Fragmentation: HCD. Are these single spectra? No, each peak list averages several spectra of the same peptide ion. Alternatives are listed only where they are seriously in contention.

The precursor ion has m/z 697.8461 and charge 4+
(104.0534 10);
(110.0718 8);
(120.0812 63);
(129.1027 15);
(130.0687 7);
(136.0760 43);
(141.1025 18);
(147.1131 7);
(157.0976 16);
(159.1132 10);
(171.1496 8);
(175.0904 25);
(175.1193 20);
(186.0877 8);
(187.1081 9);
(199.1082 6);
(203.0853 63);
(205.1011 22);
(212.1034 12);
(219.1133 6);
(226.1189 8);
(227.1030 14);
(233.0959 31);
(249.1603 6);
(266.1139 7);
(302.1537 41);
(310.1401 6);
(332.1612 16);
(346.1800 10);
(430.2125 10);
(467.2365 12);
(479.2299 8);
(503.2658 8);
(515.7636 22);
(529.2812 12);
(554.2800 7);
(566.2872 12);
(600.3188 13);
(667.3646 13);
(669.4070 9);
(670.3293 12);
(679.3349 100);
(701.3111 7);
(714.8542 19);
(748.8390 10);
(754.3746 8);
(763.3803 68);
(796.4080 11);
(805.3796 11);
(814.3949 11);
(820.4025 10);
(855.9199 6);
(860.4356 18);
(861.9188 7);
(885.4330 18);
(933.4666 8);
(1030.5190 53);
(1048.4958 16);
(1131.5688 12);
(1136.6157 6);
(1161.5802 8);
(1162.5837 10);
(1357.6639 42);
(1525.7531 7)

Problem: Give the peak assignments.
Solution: y1 175.1193; y4 554.2800; y5 667.3646; y6 796.4080; y7 933.4666; y7++ 467.2365; y8 1030.5190; y8++ 515.7636; y9 1131.5688; y9++ 566.2872; y11 1357.6639; y11++ 679.3349; y12++ 714.8542; y13 1525.7531; y13++ 763.3803; y14++ 820.4025; y15++ 855.9199; b2 203.0853; b3 302.1537; b6 529.2812; b9 860.4356; y3-NH3++ 205.1011; y11-H2O++ 670.3293; y13-H2O++ 754.3746; a2 175.0904; int(VG-CO) 129.1027; int(VG) 157.0976; int(AN) 186.0877; int(TP) 199.1082; int(NP) 212.1034; int(FA) 219.1133; int(GAP) 226.1189; int(PE) 227.1030; int(PAY) 332.1612; int(PAYF) 479.2299; imm(M) 104.0534; imm(H) 110.0718; imm(F) 120.0812; imm(Y) 136.0760

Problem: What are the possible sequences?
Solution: MAVVGAPAYFAANPAPETPHELQNHR
Certainty: confident